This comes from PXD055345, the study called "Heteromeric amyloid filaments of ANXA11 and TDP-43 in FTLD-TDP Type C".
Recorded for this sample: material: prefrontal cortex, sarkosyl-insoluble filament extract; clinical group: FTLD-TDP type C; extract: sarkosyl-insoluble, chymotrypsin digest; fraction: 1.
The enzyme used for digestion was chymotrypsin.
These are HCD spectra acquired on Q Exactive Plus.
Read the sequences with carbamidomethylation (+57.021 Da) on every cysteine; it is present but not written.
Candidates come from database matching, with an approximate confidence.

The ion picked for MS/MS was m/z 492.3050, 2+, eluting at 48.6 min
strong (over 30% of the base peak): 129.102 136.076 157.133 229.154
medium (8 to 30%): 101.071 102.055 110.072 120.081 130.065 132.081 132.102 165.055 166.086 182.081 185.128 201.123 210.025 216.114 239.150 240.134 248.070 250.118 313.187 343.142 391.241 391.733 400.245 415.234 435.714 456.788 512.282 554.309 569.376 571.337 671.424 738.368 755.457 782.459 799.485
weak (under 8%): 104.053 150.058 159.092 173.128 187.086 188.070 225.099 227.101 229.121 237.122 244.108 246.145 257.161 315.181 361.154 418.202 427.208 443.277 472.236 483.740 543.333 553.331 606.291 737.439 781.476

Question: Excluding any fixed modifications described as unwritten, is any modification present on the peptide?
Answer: No, nothing to report.

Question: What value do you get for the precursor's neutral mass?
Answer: By the relation M = (m/z − 1.00728) × 2, M is 982.595 Da.

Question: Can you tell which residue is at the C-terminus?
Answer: It is leucine or isoleucine (L/I).

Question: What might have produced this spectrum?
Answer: AIQKKWPL 99%

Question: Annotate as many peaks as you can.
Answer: 157.133 a(2) | 229.154 y(2) | 391.733 y(6)-17^2 | 185.128 b(2) | 101.071 imm. Q | 755.457 b(6) | 571.337 int(QKKW) | 132.102 y(1) | 671.424 y(5) | 456.788 y(7)^2 | 415.234 y(3) | 799.485 y(6) | 313.187 b(3) | 569.376 b(5) | 400.245 y(6)^2 | 782.459 y(6)-17 | 159.092 imm. W | 543.333 y(4) | 443.277 int(KKW) | 257.161 int(QK) | 737.439 b(6)-18 | 315.181 int(KW)

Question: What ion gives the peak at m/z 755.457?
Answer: The ion observed at m/z 755.457 is b(6). It represents the first 6 residues (AIQKKW), charge 1+.

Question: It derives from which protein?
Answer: Isocitrate dehydrogenase [NADP], mitochondrial (IDH2, P48735), residues 239 to 246.

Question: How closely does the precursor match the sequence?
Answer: From the calculated m/z, 492.3055, an error of -1.0 ppm follows.